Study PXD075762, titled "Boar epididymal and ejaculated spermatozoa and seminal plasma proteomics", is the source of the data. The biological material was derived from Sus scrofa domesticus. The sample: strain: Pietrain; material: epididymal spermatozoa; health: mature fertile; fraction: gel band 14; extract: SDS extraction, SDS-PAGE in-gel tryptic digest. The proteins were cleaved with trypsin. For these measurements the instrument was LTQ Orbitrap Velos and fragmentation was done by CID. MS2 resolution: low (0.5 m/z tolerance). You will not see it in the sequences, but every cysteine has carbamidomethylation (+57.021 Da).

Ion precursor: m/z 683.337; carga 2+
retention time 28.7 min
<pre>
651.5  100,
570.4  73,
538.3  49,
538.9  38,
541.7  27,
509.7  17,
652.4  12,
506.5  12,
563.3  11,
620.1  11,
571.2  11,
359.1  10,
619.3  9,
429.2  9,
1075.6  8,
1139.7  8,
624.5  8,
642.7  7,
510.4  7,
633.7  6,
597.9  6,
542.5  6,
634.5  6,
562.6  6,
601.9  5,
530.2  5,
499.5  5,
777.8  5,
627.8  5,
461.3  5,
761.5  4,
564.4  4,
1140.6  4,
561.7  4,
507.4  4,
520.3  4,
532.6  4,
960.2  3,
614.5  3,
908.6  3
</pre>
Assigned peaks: 563.3 is y4, 1139.7 is y9, 570.4 is y9^2, 541.7 is y8^2 or b5, 564.4 is y4+i, 1140.6 is y9+i
Likeliest peptide: LLGPCM[+15.9949]DIM[+15.9949]KR, 0.85 / none of these, 0.15
Modified residues: oxidation on M6 and oxidation on M9
Theoretical neutral mass: 1364.6614 Da
Matched intensity: 24%
Bond coverage: 2 of 10
Species: Sus scrofa
Neutral mass: 1364.659 Da
Residues the ladder does not order: G3-D7, I8-R11